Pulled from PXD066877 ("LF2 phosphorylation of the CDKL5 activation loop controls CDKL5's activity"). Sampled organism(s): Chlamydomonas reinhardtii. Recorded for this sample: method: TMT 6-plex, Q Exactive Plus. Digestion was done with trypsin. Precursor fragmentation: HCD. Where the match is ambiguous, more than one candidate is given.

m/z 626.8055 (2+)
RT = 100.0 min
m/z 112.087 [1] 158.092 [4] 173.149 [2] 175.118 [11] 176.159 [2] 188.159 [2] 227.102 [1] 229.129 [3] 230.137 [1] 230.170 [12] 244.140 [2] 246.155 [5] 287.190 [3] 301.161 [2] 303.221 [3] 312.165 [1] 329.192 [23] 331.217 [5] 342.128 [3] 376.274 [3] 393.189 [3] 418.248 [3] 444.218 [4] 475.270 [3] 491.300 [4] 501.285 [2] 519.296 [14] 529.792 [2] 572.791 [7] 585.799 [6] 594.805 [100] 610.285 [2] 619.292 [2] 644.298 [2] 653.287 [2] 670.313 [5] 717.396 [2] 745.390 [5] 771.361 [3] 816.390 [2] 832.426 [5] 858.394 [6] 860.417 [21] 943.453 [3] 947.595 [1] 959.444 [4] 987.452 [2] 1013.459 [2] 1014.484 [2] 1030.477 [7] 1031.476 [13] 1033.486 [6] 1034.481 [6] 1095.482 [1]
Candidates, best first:
1. (tmt)-TSTPEDM(ox)AR [99%]
Formula: C47[13C]4H86N13[15N]O20S; Calculated monoisotopic mass: 1251.5968 Da; Mass error: -0.3 ppm; Intensity explained: 75%; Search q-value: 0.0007; Protein: MIR domain-containing protein (CHLRE_16g665450v5, A0A2K3CTW4); Residues: 989-997; Taxon: Chlamydomonas reinhardtii; Precursor neutral mass: 1251.596 Da
Explained peaks:
- 594.81: precursor-CH4SO++
- 329.19: y3-CH4SO
- 860.42: b6
- 519.30: b3
- 230.17: cleaved tag
- 175.12: y1
- 858.39: y8-CH4SO
- 670.31: y6-CH4SO
- 331.22: b1
- 832.43: a6
- 745.39: b5
- 246.16: y2
- 444.22: y4-CH4SO
- 158.09: y1-NH3
- 491.30: a3
- 943.45: b7-CH4SO
- 418.25: b2
- 393.19: y3
- 229.13: y2-NH3
- 342.13: int. PED
- 303.22: a1
- 771.36: y7-CH4SO
- 501.29: b3-H2O
- 717.40: a5
- 1014.48: b8-CH4SO
- 112.09: imm R-NH3